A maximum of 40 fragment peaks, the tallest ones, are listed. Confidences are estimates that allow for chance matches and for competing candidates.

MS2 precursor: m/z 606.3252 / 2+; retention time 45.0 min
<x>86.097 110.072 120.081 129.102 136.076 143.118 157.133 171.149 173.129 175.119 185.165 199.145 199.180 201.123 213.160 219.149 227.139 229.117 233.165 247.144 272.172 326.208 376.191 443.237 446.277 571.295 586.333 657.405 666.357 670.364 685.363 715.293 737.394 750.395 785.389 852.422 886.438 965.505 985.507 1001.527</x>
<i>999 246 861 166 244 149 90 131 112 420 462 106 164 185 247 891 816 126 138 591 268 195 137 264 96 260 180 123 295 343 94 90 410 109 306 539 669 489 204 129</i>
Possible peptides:
1. VFLDAGYTVAR	99%
Matched intensity: 51%
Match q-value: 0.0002
Source protein: Acyl-CoA synthetase (NDP forming) (FRAAL5694, Q0RDZ0)
Location: 162-172
Residues the ladder does not order: V1-F2, G6-Y7, T8-A10
Fragment ions:
y1: 175.12
y4: 446.28
y6: 666.36
y7: 737.39
y8: 852.42
y9: 965.51
b2: 247.14
a2: 219.15
int TV-28: 173.13
int TV: 201.12
int LD: 229.12
immonium L/I: 86.10
immonium F: 120.08
immonium Y: 136.08

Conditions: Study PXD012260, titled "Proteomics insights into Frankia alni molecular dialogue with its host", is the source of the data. Sampled organism(s): Frankia alni ACN14a. Recorded for this sample: strain: ACN14a. The sample was digested using trypsin. MS instrument: Q Exactive.